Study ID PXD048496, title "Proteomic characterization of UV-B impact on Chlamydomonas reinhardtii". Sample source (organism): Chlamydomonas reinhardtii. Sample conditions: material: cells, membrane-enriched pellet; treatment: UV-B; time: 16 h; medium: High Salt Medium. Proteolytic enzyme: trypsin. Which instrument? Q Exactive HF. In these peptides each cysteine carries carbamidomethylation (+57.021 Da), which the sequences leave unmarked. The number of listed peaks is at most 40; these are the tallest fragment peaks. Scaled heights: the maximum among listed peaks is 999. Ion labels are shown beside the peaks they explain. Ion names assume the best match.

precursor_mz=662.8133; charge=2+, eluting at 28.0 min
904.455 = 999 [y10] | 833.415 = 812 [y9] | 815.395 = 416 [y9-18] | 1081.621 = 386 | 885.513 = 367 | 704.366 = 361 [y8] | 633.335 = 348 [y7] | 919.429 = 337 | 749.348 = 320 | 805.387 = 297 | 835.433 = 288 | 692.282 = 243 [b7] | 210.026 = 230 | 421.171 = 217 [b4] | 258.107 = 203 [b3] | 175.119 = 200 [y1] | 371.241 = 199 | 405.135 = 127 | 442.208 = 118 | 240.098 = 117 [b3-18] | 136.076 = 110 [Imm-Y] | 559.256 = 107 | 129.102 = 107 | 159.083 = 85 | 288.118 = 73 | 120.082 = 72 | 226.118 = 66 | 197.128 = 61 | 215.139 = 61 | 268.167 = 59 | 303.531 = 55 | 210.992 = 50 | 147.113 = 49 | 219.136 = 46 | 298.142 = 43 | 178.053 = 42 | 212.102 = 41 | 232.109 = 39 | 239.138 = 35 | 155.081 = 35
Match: [+27.9949]-ATGYAEAAAAASSR, very weak, 35%
Measured neutral mass: 1323.612 Da